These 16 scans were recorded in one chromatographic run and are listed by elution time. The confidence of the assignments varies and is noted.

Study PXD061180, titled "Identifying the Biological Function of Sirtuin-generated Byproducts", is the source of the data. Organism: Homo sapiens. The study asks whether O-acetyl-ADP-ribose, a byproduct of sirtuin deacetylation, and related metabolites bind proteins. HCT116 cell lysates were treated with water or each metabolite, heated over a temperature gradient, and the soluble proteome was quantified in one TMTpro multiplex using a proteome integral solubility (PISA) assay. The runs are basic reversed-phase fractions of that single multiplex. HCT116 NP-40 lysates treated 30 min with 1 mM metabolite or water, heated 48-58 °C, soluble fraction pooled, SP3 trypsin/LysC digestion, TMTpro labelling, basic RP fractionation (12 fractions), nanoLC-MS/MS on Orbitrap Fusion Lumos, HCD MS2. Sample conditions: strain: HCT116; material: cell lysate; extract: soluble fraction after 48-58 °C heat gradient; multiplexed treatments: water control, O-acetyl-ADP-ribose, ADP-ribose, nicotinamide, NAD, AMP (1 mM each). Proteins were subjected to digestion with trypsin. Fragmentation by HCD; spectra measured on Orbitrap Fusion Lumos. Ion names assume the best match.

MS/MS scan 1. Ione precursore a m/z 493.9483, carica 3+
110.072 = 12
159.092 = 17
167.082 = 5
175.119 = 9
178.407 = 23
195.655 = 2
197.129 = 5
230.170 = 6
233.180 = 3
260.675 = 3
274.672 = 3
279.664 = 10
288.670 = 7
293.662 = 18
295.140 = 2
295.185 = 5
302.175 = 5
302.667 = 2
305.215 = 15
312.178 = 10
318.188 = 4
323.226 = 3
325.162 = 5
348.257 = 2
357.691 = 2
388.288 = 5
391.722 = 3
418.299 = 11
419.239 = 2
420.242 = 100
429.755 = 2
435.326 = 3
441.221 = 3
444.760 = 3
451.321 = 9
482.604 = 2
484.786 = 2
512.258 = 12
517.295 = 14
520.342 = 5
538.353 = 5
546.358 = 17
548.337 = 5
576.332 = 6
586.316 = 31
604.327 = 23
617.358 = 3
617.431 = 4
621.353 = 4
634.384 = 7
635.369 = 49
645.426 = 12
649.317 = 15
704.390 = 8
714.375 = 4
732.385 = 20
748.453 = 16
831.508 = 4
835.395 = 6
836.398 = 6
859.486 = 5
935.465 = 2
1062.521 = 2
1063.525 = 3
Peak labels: y1 = 451.32, y2 = 538.35, y3 = 635.37, y3(2+) = 318.19, y4 = 748.45, b1 = 420.24, b2 = 517.30, b3 = 604.33, b4 = 732.39, y2-18 = 520.34, y2-18(2+) = 260.68, y3-18 = 617.36, y5-17 = 859.49, y5-18(2+) = 429.76, b3-18 = 586.32, b4-18 = 714.38, a3 = 576.33, a4 = 704.39, whole tag = 305.22
Best match: (tmtpro)-DPSQLN(-nh3)SK(tmtpro) (likely)

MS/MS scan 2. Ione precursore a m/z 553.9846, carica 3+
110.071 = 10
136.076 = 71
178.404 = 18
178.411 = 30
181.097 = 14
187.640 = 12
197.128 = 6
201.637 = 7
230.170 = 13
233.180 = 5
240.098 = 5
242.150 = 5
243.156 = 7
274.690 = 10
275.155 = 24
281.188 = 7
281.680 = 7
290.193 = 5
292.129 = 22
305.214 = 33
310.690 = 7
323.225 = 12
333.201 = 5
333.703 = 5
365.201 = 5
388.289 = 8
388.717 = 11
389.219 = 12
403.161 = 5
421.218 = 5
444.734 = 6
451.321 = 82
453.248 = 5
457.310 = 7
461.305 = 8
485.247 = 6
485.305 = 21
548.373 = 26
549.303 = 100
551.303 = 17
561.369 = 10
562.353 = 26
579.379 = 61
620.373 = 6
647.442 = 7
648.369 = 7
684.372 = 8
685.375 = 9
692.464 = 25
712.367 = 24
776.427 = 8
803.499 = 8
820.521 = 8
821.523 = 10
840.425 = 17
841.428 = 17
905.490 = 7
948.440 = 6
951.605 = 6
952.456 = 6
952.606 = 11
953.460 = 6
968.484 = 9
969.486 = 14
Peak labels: y1 = 451.32, y2 = 579.38, y2(2+) = 290.19, y3 = 692.46, y4 = 820.52, b2 = 549.30, b3 = 712.37, b4 = 840.43, b5 = 968.48, y2-18 = 561.37, y2-17 = 562.35, y2-17(2+) = 281.68, y4-17 = 803.50, b2-64 = 485.31, b3-64 = 648.37, b4-64 = 776.43, a3 = 684.37, int(QL) = 242.15, int(YQ) = 292.13, imm(Y) = 136.08, whole tag = 305.21, b4 M+1 = 841.43
Best match: (tmtpro)-PM(ox)YQQLQK(tmtpro) (confident)
Taxon: Homo sapiens

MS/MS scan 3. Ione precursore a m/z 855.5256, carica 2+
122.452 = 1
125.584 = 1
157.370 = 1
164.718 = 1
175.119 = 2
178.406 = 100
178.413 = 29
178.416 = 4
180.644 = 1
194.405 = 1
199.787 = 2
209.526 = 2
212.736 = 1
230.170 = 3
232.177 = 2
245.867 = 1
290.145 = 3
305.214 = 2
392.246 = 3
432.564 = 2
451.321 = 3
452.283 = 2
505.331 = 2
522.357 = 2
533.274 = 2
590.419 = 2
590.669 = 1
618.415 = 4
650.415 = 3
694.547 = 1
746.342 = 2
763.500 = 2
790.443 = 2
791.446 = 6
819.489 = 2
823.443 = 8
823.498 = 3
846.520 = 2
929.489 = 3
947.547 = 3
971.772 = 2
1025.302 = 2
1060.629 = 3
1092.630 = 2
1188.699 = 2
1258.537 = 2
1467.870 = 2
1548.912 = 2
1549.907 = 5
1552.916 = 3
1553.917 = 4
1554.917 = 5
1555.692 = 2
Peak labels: y1 = 451.32, y2 = 522.36, y3 = 650.42, y4 = 763.50, y7 = 1092.63, b1 = 392.25, b2 = 505.33, b3 = 618.42, b5 = 819.49, b6 = 947.55, b7 = 1060.63, b8 = 1188.70, a3 = 590.42, p-18(2+) = 846.52, whole tag = 305.21
Best match: (tmtpro)-SLISNQIQAK(tmtpro) (probable)
Taxon: Homo sapiens

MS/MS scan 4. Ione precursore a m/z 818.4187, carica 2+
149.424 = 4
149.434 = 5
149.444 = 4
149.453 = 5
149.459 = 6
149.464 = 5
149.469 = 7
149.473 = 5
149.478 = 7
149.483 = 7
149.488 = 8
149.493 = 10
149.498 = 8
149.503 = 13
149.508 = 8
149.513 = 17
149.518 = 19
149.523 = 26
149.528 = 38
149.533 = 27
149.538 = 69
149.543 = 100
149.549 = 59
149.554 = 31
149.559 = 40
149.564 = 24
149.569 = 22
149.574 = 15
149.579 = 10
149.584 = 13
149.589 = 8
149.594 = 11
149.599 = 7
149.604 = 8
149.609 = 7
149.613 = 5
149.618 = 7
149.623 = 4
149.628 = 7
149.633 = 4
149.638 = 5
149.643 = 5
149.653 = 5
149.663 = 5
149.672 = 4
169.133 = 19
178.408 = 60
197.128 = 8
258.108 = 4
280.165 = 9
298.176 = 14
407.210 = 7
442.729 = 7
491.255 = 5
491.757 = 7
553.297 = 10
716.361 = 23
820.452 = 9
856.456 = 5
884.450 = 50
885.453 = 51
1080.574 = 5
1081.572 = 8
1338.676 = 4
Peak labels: b2 = 553.30, b3 = 716.36, b5 = 884.45, b7 = 1080.57, b5-64 = 820.45, a5 = 856.46, b5 M+1 = 885.45
Best match: (tmtpro)-TM(ox)YPAPVTSSVY (possible)

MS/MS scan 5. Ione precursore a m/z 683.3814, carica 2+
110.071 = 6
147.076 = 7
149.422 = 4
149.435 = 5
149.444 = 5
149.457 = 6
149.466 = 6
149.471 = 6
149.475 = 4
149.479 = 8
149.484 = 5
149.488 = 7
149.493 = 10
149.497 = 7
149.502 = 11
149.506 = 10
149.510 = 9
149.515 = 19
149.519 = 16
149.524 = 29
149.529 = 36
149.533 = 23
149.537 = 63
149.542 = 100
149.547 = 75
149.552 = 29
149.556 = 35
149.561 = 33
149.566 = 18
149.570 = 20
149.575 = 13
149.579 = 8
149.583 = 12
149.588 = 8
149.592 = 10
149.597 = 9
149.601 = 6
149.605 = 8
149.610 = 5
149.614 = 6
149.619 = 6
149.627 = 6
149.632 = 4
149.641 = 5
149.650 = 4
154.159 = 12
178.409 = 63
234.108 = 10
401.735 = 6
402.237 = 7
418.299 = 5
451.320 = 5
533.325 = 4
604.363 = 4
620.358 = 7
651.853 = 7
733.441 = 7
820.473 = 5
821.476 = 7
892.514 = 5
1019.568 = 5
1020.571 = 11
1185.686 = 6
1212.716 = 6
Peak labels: y1 = 147.08, y2 = 234.11, b1 = 418.30, b2 = 533.33, b3 = 620.36, b4 = 733.44, b5 = 820.47, b7 = 1019.57
Best match: (tmtpro)-IDSLSAQLSQ (probable)
Taxon: Homo sapiens

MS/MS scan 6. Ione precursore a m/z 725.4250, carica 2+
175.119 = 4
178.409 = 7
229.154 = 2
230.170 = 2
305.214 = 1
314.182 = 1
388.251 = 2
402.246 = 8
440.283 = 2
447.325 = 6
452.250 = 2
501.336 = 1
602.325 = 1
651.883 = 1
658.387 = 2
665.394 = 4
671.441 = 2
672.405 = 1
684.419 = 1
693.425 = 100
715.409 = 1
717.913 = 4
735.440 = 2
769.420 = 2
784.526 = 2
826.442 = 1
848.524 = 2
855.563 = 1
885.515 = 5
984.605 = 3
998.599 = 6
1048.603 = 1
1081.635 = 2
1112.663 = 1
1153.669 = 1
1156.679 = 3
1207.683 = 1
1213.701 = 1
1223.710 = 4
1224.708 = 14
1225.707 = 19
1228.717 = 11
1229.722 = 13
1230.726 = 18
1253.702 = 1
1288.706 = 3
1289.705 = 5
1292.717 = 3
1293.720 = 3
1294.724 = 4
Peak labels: y1 = 175.12, y4 = 402.25, y6 = 602.33, y7 = 715.41, y9 = 885.52, y10 = 998.60, b1 = 452.25, b4 = 735.44, b5 = 848.52, b7 = 1048.60, y3-17 = 314.18, b2-64 = 501.34, b4-64 = 671.44, b5-64 = 784.53, b6-64 = 855.56, b7-64 = 984.61, b9-64 = 1112.66, p-64(2+) = 693.43, whole tag = 305.21
Best match: (tmtpro)-M(ox)IGLLAEAGVR (probable)
Taxon: Homo sapiens

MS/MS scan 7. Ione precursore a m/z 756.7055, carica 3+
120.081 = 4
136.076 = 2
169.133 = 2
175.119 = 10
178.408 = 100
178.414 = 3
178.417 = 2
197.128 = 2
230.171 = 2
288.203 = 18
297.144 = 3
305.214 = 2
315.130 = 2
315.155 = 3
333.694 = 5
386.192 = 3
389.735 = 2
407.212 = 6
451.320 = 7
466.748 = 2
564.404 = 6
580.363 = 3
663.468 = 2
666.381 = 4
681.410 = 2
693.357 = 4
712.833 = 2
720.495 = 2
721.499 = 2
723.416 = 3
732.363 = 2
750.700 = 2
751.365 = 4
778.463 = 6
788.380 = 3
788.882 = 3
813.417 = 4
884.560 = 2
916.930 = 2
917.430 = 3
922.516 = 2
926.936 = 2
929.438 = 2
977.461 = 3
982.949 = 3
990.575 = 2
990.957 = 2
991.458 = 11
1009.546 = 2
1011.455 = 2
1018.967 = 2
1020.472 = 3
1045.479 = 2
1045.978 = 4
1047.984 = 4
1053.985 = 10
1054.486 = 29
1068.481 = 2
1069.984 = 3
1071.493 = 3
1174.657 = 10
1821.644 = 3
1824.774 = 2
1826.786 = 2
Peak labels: no ion series assigned
Best match: unassigned

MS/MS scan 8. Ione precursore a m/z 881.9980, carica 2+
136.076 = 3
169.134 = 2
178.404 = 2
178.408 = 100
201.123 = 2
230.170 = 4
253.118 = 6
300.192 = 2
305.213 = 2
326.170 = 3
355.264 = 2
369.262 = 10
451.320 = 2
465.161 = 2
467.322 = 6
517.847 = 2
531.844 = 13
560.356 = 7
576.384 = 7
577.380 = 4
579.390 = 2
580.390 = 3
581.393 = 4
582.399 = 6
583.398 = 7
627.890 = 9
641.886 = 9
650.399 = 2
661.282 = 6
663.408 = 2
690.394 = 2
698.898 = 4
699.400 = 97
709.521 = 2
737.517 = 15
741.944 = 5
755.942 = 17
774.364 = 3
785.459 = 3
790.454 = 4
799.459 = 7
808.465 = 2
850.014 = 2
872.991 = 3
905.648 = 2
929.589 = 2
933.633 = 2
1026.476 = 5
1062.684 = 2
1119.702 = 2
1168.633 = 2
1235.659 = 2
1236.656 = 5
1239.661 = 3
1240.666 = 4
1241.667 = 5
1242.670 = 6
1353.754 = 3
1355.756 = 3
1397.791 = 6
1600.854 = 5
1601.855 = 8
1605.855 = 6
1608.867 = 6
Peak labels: y2 = 253.12, y9 = 1026.48, b1 = 737.52, b3 = 933.63, b4 = 1062.68, b5 = 1119.70, b5(2+) = 560.36, b6(2+) = 641.89, b7 = 1397.79, b7(2+) = 699.40, b8(2+) = 755.94, b9(2+) = 799.46, b7-18(2+) = 690.39, b9-18(2+) = 790.45, a1 = 709.52, a3 = 905.65, p-18(2+) = 872.99, int(IS) = 201.12, int(PVE) = 326.17, int(EGYD) = 465.16, int(PVEGYD) = 661.28, imm(Y) = 136.08, whole tag = 305.21
Best match: (tmtpro)-K(tmtpro)PVEGYDISF (confident)
Taxon: Homo sapiens

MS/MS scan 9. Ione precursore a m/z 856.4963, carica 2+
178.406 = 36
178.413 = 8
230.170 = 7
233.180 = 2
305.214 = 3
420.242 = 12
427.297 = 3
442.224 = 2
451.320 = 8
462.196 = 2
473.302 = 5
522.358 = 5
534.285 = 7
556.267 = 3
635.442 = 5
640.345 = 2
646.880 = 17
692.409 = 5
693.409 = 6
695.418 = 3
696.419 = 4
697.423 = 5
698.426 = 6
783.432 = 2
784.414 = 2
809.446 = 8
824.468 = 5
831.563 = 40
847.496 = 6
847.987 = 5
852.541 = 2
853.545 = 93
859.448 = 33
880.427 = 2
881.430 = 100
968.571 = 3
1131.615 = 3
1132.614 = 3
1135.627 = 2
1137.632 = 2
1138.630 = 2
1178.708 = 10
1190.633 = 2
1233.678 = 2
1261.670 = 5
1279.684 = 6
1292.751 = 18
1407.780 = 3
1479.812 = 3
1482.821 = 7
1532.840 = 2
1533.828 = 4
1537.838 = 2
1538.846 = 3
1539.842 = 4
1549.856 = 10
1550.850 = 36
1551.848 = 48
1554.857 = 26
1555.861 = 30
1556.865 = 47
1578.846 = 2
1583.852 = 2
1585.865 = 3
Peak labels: y1 = 451.32, y2 = 522.36, y3 = 635.44, y5 = 831.56, y6 = 968.57, y8 = 1178.71, y9 = 1292.75, y9(2+) = 646.88, b1 = 420.24, b2 = 534.29, b5 = 881.43, b8 = 1190.63, b9 = 1261.67, a9 = 1233.68, p-18(2+) = 847.50, p-17(2+) = 847.99, int(NPLD(na)) = 462.20, whole tag = 305.21
Best match: (tmtpro)-DNPLDPVLAK(tmtpro) and a sodium ion in place of a proton (+21.982 Da), position not fixed by the fragments (probable)
Taxon: Homo sapiens

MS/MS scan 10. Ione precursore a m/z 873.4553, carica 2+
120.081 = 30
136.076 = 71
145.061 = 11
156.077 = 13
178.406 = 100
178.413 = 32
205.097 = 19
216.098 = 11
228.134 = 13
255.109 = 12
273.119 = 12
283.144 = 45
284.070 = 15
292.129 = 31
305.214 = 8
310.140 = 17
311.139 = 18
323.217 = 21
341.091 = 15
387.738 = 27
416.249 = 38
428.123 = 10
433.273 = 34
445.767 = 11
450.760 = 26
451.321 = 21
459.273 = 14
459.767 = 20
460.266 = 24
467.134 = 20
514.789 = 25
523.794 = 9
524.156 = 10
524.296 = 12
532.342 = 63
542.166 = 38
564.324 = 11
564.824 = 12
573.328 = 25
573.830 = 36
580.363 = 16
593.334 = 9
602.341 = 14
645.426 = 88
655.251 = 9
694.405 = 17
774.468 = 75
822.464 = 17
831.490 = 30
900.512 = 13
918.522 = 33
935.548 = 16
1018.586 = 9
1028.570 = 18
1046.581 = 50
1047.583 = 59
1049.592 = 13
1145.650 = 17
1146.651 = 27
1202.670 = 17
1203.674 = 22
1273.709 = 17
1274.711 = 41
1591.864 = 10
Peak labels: y3 = 310.14, b1 = 433.27, b2 = 532.34, b3 = 645.43, b4 = 774.47, b5 = 831.49, b6 = 918.52, b7 = 1046.58, b8 = 1145.65, b9 = 1202.67, b10 = 1273.71, y2-18 = 145.06, y3-18 = 292.13, b6-18 = 900.51, b7-18 = 1028.57, a7 = 1018.59, int(VGA) = 228.13, int(GSQ-18) = 255.11, int(GSQ) = 273.12, imm(F) = 120.08, imm(Y) = 136.08, whole tag = 305.21, b7 M+1 = 1047.58, b9 M+1 = 1203.67
Best match: (tmtpro)-QVLEGSQVGAYFGS (confident)
Taxon: Homo sapiens

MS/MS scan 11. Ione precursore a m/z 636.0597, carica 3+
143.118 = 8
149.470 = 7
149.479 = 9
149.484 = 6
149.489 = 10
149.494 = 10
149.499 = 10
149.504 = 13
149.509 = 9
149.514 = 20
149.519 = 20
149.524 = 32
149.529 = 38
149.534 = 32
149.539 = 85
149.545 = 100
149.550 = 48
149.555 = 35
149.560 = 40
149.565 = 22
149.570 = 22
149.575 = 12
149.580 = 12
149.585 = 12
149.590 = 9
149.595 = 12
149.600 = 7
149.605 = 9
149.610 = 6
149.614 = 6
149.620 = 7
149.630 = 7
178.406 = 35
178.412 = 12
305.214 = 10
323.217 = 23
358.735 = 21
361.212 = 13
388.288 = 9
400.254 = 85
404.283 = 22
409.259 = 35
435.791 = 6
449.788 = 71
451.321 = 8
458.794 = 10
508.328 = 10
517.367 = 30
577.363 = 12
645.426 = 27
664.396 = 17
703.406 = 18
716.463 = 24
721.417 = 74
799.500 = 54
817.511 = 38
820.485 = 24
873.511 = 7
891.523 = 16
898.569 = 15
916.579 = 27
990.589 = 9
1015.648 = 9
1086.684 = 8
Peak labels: y1 = 451.32, y3 = 577.36, y4 = 664.40, y5 = 721.42, y5(2+) = 361.21, y6 = 820.49, y7 = 891.52, y8 = 990.59, b1 = 404.28, b2 = 517.37, b3 = 645.43, b4 = 716.46, b5 = 817.51, b6 = 916.58, b7 = 1015.65, b8 = 1086.68, y5-18 = 703.41, y7-18 = 873.51, b5-18 = 799.50, b6-18 = 898.57, whole tag = 305.21
Best match: (tmtpro)-VLQATVVAVGSGS(-h2o)K(tmtpro) (likely); alternatively (tmtpro)-VLQATVVAVGS(-h2o)GSK(tmtpro) (unlikely)
Taxon: Homo sapiens

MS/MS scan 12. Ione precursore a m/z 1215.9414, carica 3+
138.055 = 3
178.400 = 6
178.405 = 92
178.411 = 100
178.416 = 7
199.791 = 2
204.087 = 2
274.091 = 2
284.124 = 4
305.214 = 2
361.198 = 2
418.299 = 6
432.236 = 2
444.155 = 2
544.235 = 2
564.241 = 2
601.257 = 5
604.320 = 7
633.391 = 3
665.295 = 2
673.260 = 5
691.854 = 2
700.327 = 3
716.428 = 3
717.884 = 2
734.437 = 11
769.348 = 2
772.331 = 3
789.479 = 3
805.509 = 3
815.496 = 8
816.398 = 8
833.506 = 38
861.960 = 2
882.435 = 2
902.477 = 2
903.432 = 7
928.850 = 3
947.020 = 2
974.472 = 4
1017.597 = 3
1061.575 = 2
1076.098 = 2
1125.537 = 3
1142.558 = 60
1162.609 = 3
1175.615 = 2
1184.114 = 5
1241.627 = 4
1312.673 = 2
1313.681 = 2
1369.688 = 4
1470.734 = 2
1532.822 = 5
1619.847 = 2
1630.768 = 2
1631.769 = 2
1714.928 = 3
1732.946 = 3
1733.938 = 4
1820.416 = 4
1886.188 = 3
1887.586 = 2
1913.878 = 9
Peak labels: y2 = 361.20, y3 = 432.24, y5 = 604.32, y7 = 816.40, y8 = 903.43, y9 = 974.47, y11 = 1142.56, y12 = 1241.63, y13 = 1312.67, y14 = 1369.69, y15 = 1470.73, y16 = 1630.77, y19 = 1913.88, b1 = 418.30, b3 = 633.39, b4 = 734.44, b5 = 833.51, b7 = 1017.60, b13 = 1532.82, b14 = 1619.85, b15 = 1732.95, y11-17 = 1125.54, b4-18 = 716.43, b5-18 = 815.50, b15-18 = 1714.93, a5 = 805.51, int(PAD) = 284.12, int(PADC(cam)) = 444.16, int(PSSGTN) = 544.24, whole tag = 305.21, y13 M+1 = 1313.68, y16 M+1 = 1631.77, b15 M+1 = 1733.94
Best match: (tmtpro)-LSQTVPSSGTNGVSLPADC(cam)TGAVPAASPDTAAWR (confident)
Taxon: Homo sapiens

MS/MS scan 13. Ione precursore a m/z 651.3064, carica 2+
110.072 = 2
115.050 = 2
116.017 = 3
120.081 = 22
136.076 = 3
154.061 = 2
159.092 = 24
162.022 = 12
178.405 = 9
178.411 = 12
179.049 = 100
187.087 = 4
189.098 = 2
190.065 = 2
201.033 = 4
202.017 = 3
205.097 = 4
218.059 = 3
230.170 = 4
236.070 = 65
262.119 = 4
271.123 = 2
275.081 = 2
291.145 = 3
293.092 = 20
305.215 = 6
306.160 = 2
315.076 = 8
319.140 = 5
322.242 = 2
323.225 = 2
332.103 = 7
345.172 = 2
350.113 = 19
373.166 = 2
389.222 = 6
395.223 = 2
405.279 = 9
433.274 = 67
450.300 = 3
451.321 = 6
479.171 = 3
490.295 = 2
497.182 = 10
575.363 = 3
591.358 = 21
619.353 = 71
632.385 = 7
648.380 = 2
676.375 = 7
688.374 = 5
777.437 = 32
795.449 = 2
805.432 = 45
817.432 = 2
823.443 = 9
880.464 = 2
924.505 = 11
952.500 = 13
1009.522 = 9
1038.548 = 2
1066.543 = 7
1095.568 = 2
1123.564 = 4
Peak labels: y1 = 179.05, y2 = 236.07, y3 = 293.09, y4 = 350.11, y5 = 497.18, b1 = 433.27, b2 = 619.35, b3 = 805.43, b4 = 952.50, b5 = 1009.52, b6 = 1066.54, b7 = 1123.56, y2-18 = 218.06, y3-18 = 275.08, y4-18 = 332.10, a1 = 405.28, a2 = 591.36, a3 = 777.44, a4 = 924.51, a6 = 1038.55, a7 = 1095.57, int(GG) = 115.05, int(FG) = 205.10, int(FGG) = 262.12, int(FGGG) = 319.14, int(WW-28) = 345.17, int(WW) = 373.17, imm(F) = 120.08, imm(W) = 159.09, whole tag = 305.22
Best match: (tmtpro)-QWWFGGGC(cam) (confident)
Taxon: Homo sapiens

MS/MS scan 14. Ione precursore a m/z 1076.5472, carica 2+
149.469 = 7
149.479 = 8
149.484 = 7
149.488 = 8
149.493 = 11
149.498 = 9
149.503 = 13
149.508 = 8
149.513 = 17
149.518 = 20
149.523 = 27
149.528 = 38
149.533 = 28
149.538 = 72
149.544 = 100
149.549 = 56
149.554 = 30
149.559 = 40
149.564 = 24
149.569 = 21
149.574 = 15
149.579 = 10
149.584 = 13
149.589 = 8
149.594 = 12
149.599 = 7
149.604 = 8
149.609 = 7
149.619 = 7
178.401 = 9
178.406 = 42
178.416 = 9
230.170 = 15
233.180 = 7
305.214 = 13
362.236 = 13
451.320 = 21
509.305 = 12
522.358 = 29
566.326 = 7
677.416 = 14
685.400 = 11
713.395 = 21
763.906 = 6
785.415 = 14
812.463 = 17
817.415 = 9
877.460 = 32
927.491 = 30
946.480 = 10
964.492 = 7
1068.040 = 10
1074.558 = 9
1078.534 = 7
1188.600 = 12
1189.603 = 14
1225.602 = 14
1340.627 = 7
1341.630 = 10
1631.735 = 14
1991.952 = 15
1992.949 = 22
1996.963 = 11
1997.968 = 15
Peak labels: y1 = 451.32, y2 = 522.36, y5 = 877.46, y6 = 964.49, y7 = 1078.53, y8 = 1225.60, y9 = 1340.63, b1 = 362.24, b2 = 509.31, b3 = 566.33, b4 = 713.40, b5 = 812.46, b6 = 927.49, b7 = 1074.56, b8 = 1188.60, y6-18 = 946.48, a4 = 685.40, p-17(2+) = 1068.04, whole tag = 305.21, b8 M+1 = 1189.60, y9 M+1 = 1341.63
Best match: (tmtpro)-GFGFVDFNSEED(-h2o)AK(tmtpro) (unlikely); alternatively (tmtpro)-GFGFVDFNSE(-h2o)EDAK(tmtpro) (unlikely); alternatively (tmtpro)-GFGFVDFNSEE(-h2o)DAK(tmtpro) (unlikely)
Taxon: Homo sapiens

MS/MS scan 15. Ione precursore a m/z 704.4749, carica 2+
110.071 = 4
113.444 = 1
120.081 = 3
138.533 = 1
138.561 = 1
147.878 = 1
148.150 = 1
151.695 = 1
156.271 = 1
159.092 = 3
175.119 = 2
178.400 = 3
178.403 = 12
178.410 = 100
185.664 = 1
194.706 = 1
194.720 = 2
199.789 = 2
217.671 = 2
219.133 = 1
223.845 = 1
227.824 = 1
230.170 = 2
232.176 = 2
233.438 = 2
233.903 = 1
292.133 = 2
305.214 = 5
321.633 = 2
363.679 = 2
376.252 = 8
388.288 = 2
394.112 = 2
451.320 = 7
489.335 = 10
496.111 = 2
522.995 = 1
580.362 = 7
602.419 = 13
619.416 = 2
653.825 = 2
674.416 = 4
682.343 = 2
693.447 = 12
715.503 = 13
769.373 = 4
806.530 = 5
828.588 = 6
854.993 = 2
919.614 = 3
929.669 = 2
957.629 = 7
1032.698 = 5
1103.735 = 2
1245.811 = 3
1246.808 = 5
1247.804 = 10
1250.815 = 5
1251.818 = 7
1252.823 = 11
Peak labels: y1 = 451.32, y2 = 580.36, y3 = 693.45, y4 = 806.53, y5 = 919.61, y6 = 1032.70, b1 = 376.25, b2 = 489.34, b3 = 602.42, b4 = 715.50, b5 = 828.59, b6 = 957.63, whole tag = 305.21
Best match: (tmtpro)-ALLLLEK(tmtpro) (unlikely); alternatively (tmtpro)-ALLILEK(tmtpro) (unlikely); alternatively (tmtpro)-AIILLEK(tmtpro) (unlikely)

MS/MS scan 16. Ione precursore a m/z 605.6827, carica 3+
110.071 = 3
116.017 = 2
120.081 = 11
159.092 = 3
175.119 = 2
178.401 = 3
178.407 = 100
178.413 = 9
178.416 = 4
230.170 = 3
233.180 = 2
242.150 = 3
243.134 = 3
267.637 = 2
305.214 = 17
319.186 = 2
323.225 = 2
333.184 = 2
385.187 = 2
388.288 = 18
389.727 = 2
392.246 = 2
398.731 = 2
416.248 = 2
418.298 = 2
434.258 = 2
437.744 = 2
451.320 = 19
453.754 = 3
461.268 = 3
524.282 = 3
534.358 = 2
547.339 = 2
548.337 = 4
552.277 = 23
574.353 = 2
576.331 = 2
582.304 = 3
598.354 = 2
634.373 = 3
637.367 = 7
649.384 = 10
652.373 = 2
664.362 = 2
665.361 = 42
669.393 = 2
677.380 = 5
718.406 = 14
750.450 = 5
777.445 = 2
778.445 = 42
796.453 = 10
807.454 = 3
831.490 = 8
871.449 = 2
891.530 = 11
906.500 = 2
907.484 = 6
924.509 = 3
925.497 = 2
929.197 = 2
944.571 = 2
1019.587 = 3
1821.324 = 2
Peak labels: y1 = 451.32, y2 = 548.34, y3 = 649.38, y4 = 796.45, y4(2+) = 398.73, y5 = 924.51, b1 = 392.25, b2 = 552.28, b3 = 665.36, b4 = 778.45, b5 = 891.53, b6 = 1019.59, y4-18(2+) = 389.73, y5-18 = 906.50, y5-17 = 907.48, y5-18(2+) = 453.75, a2 = 524.28, a3 = 637.37, a4 = 750.45, int(LQ) = 242.15, imm(F) = 120.08, whole tag = 305.21
Best match: (tmtpro)-SC(cam)LLLQFTD(-h2o)K(tmtpro) (probable); alternatively (tmtpro)-SC(cam)LLLQFT(-h2o)DK(tmtpro) (unlikely)